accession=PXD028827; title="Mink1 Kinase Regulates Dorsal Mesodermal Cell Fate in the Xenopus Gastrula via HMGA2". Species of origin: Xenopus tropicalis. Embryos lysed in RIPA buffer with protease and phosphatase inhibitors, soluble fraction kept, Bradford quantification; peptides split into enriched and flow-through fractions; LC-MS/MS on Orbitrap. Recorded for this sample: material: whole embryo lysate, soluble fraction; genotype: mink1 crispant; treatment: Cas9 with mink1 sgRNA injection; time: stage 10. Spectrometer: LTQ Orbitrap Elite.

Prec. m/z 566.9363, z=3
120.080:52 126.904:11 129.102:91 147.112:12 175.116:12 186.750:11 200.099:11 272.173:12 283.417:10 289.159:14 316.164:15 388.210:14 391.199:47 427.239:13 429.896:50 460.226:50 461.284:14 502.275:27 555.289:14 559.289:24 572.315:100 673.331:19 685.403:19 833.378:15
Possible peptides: {"KPFAQLNENVS(+79.97)PM(+15.99)K": 0.99}
Calculated monoisotopic mass: 1697.7848 Da
Intensity explained: 71%
Stretches of unproven order: K1-Q5, N7-S11, P12-M13
Annotation: 120.08 = immonium F, 129.10 = y1-H2O, 147.11 = y1, 200.10 = int. AQ, 316.16 = int. PFA, 391.20 = y3, 427.24 = b4-NH3, 460.23 = y4-H3PO4, 555.29 = b5-NH3, 559.29 = y5-H3PO4, 572.32 = b5, 673.33 = y6-H3PO4, 685.40 = b6